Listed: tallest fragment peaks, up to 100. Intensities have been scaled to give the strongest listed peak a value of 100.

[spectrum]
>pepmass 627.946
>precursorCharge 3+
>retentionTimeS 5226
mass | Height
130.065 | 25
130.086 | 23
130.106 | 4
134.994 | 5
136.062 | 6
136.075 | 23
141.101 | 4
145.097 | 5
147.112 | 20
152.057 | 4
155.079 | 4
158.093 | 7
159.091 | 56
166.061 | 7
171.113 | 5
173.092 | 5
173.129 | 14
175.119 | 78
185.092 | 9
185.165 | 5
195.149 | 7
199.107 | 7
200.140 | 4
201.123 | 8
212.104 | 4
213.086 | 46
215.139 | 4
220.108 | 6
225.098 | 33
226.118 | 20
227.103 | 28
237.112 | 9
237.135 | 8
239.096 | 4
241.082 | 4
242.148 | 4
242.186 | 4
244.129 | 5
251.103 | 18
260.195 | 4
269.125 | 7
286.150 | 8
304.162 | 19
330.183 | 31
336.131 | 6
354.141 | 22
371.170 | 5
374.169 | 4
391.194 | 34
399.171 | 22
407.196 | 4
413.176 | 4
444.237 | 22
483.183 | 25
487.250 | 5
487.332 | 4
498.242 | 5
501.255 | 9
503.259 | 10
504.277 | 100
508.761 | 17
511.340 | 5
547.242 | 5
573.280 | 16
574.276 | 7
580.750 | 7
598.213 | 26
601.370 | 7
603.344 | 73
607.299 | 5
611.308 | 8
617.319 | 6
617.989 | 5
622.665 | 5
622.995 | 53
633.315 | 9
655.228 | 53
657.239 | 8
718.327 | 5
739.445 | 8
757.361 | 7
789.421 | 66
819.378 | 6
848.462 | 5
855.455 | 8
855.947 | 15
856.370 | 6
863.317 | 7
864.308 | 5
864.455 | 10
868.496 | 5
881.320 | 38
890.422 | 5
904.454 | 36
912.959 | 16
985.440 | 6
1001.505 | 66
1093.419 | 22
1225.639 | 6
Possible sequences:
- SHEEN(deam)GPEPDWVLSER, probability 99%
Molecular formula: C80H116N22O31
Backbone bonds with an ion: 13 of 15
Species: Homo sapiens
Neutral mass: 1880.816 Da
Residues whose order the peaks leave open: S1-H2, P7-E8
Annotation:
ion	m/z
y1	175.12
y2	304.16
y3	391.19
y4	504.28
y5	603.34
y6	789.42
y7	904.45
y8	1001.51
y8++	501.26
b2	225.10
b3	354.14
b4	483.18
b5	598.21
b6	655.23
b8	881.32
b10	1093.42
y1-NH3	158.09
y2-H2O	286.15
y3-NH3	374.17
y4-NH3	487.25
y4-NH3++	244.13
b3-H2O	336.13
b8-H2O	863.32
b8-NH3	864.31
int(LS-CO)	173.13
int(PD-CO)	185.09
int(PE-CO)	199.11
int(LS)	201.12
int(PD)	213.09
int(PE)	227.10
immonium W	159.09

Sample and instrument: Sample origin: Homo sapiens. Conditions of this sample: material: saphenous vein tissue; clinical group: varicose vein; extract: 0.5 M NaCl extract. Fragmentation = HCD.